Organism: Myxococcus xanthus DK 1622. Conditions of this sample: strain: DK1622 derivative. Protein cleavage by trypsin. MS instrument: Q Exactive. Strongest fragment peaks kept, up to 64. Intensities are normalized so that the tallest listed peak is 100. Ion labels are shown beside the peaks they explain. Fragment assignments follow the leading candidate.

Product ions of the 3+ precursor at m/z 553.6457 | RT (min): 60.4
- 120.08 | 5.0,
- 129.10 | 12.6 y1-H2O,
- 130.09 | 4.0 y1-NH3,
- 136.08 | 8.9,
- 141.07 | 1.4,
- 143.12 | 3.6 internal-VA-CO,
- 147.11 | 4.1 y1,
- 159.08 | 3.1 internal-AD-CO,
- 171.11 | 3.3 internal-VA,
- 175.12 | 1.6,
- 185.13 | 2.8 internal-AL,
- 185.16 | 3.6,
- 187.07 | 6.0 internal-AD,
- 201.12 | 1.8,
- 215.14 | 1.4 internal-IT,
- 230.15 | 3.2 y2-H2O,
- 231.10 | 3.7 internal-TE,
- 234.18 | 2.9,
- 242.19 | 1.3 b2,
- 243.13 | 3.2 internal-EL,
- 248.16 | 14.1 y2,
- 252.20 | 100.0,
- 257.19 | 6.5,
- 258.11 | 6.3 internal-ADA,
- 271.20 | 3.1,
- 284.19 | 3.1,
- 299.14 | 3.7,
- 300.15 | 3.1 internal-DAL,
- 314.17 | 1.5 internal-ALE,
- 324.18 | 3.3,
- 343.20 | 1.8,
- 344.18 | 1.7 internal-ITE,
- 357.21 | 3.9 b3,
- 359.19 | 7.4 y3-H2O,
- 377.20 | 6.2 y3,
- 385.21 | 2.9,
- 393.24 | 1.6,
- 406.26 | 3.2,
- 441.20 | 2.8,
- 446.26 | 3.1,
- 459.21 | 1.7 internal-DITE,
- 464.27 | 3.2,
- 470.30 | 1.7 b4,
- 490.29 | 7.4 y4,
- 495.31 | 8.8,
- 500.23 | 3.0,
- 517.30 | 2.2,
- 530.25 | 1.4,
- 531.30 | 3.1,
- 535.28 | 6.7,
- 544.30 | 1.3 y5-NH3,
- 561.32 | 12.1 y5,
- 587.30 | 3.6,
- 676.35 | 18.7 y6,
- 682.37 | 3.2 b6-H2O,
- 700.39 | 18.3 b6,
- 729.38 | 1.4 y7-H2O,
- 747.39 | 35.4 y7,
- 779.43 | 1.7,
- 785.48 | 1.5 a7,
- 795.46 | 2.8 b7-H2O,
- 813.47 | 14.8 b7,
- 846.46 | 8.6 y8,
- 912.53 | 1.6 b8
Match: IKDITELVADALETK (prob. 99%)
Modified residues: none | Calculated monoisotopic mass: 1657.9138 Da | Error: +0.9 ppm | Explained intensity: 54% | Bonds covered: 12 of 14 | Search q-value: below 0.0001 | Protein: Iron-sulfur cluster binding protein (MXAN_0286, Q1DFK7) | Location: 703-717 | Organism: Myxococcus xanthus | Measured neutral mass: 1657.915 Da | Residues whose order the peaks leave open: I1-K2, T5-E6